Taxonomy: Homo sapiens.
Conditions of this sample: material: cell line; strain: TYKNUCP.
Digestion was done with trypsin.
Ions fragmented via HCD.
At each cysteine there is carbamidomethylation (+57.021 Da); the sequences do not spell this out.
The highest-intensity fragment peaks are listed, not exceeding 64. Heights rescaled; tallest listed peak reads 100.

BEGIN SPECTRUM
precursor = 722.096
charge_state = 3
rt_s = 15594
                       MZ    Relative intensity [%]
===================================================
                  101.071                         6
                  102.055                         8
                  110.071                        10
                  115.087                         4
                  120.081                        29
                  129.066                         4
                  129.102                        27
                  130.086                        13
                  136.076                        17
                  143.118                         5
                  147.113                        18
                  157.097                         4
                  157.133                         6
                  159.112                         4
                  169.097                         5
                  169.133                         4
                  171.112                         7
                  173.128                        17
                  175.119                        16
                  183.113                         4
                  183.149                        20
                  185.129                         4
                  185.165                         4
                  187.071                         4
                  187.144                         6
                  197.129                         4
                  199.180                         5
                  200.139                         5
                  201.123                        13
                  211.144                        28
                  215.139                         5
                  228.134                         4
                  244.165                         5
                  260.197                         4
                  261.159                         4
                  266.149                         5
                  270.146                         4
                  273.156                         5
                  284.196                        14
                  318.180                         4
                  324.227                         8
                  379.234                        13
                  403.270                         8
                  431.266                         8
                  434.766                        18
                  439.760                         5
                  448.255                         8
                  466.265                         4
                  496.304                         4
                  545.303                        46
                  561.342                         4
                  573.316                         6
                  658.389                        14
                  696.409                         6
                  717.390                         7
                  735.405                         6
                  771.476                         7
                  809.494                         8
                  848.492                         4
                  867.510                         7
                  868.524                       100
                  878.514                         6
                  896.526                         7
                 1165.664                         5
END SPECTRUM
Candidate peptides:
1. IGIFPPAISISSIPLLPSSVR (prob. 0.99)
Modifications: none | Monoisotopic mass: 2163.2667 Da | Intensity explained: 69% | Backbone bonds with an ion: 12 of 20 | Protein: Cytoplasmic phosphatidylinositol transfer protein 1 (PITPNC1, Q9UKF7) | Organism: Homo sapiens
Labelled peaks: [(175.119, "y1 +R"), (448.255, "y4 +SSV"), (545.303, "y5 +P"), (273.156, "y5^2"), (658.389, "y6 +L"), (771.476, "y7 +L"), (868.524, "y8 +P"), (434.766, "y8^2"), (867.510, "y17^2"), (171.112, "b2 +IG"), (284.196, "b3 +I"), (431.266, "b4 +F"), (696.409, "b7 +PPA"), (809.494, "b8 +I"), (896.526, "b9 +S"), (878.514, "b9-H2O"), (1165.664, "b12-H2O"), (143.118, "a2"), (403.270, "a4"), (157.133, "int(AI-CO)"), (169.097, "int(PA)"), (173.128, "int(IS-CO)"), (183.113, "int(IS-H2O)"), (183.149, "int(IP-CO)"), (185.129, "int(AI)"), (201.123, "int(IS)"), (211.144, "int(IP)"), (261.159, "int(IF)"), (266.149, "int(PPA)"), (318.180, "int(GIF)"), (324.227, "int(IPL)"), (379.234, "int(PPAI)"), (466.265, "int(PPAIS)"), (120.081, "Imm-F")]